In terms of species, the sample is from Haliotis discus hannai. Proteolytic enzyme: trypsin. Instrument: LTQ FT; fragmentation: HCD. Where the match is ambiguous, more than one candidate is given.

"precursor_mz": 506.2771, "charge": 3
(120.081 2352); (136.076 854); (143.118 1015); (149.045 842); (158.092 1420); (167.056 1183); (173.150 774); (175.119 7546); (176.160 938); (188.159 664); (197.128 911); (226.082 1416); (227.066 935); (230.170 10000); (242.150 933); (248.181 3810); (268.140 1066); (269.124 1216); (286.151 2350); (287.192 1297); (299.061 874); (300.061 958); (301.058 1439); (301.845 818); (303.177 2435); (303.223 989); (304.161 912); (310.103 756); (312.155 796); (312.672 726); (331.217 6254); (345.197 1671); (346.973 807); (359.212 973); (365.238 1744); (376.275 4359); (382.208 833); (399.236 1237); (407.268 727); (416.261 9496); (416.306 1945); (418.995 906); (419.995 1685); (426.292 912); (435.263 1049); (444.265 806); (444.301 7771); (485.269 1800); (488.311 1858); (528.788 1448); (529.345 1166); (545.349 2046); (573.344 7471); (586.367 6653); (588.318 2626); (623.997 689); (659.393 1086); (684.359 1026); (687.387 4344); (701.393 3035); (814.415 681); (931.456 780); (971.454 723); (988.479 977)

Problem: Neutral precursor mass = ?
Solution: In daltons, 1515.809, from (m/z − 1.00728) × 3.

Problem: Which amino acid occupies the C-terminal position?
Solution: Residue: arginine (R).

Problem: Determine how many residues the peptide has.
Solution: Residues: 11.

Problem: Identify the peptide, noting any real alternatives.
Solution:
1. (tmt)-TLENEN(deam)GILQR: confident

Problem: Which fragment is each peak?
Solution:
ion	m/z
y1-NH3+	158.092
y1+	175.119
intact tag	230.170
internal LQ	242.150
y2-NH3+	286.151
y2+	303.177
a1+	303.223
b1+	331.217
y3-NH3+	399.236
y3+	416.261
a2+	416.306
b2-H2O+	426.292
b2+	444.301
y4+	529.345
a3+	545.349
b3+	573.344
y5+	586.367
a4+	659.393
b4+	687.387
y6+	701.393
b6+	931.456
b7-NH3+	971.454
b7+	988.479

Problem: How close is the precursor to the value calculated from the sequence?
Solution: That is an error of -0.1 ppm, since the calculated m/z is 506.2771.

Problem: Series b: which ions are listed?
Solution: b1, b2, b3, b4, b6 and b7.

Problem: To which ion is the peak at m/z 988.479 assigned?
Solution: m/z 988.479 is due to b7+, that is, the first 7 residues (TLENENG), charge 1+.

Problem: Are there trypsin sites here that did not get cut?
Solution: No site was missed.